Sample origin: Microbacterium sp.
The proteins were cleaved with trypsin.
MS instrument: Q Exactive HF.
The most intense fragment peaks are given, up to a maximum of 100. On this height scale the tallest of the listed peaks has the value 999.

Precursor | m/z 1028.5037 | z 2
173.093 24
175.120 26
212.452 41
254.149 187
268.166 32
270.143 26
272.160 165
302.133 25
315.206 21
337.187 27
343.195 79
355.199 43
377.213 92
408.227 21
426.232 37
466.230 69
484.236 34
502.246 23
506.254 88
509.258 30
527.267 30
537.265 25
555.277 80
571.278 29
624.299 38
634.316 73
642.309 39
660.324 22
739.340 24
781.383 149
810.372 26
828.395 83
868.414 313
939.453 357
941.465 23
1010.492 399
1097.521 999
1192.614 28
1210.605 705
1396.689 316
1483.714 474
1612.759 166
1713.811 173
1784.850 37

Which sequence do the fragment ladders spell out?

Precursor m/z 1028.5037, charge 2+, neutral mass 2054.993 Da.

The y series is read from the C-terminus and starts from water plus a proton (19.018):
y1 175.120: +156.102 = R
y3 377.213: +202.093 = possibly A + M, or T + T (order not shown)
y4 506.254: +129.041 = E
y5 634.316: +128.062 = Q
y6 781.383: +147.067 = F
y7 868.414: +87.031 = S
y8 939.453: +71.039 = A
y9 1010.492: +71.039 = A
y10 1097.521: +87.029 = S
y11 1210.605: +113.084 = L/I
y12 1396.689: +186.084 = W
y13 1483.714: +87.025 = S
y14 1612.759: +129.045 = E
y15 1713.811: +101.052 = T
y16 1784.850: +71.039 = A
MH+ - last y ion: 271.15 = a gap (residues unknown)

b fragments, read from the N-terminus, starting with one proton (1.007):
b? 272.160: +271.153 = a gap (residues unknown)
b? 343.195: +71.035 = A
b? 660.324: +317.129 = possibly M + W (order not shown)

From these steps alone: (271.153 Da)ATESWLSAASFQE(202.093 Da)R. L is written for L/I.

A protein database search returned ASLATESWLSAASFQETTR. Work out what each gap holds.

ASL weighs 271.153, for the gap of 271.153.
TT weighs 202.095, for the gap of 202.093.
The peptide's calculated mass is 2054.991 Da.

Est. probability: 0.99
Fragment assignments: y1 175.120, y3 377.213, y4 506.254, y5 634.316, y6 781.383, y7 868.414, y8 939.453, y9 1010.492, y10 1097.521, y11 1210.605, y12 1396.689, y13 1483.714, y14 1612.759, y15 1713.811, y16 1784.850, b3 272.160, b4 343.195, b7 660.324, b3-H2O 254.149, b5-H2O 426.232, b6-H2O 555.277, b7-H2O 642.309, b8-H2O 828.395, b9-H2O 941.465, int. AT 173.093, int. ATE 302.133